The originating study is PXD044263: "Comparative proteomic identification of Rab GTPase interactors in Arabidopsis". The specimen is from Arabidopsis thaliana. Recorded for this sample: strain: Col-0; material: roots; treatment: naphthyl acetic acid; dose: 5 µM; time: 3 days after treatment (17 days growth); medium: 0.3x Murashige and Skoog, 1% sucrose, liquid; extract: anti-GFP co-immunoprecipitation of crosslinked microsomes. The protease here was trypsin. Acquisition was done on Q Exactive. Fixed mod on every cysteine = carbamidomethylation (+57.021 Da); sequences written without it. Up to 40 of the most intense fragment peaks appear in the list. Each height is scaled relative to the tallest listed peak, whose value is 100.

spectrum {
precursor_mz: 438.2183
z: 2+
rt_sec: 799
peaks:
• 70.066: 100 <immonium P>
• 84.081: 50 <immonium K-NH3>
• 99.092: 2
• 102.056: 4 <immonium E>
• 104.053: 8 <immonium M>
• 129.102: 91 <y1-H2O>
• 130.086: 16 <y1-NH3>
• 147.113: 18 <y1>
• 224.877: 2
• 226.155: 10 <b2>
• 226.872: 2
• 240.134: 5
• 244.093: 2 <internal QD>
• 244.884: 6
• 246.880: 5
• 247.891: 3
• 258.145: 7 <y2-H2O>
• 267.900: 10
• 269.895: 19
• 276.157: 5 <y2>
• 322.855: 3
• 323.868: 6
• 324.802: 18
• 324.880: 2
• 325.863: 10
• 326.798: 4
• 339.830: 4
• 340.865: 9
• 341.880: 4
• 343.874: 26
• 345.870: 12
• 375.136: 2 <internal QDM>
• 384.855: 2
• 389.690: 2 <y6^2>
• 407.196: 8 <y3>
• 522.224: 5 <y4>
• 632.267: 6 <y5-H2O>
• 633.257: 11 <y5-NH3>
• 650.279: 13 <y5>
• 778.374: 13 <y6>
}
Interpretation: PKQDMEK
Est. probability: 99%
Alternatives: none
Modifications: none
Theoretical neutral mass: 874.4219 Da
Precursor error: +0.2 ppm
Matched intensity: 71%
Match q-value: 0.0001
Neutral mass: 874.422 Da
Residues the ladder does not order: none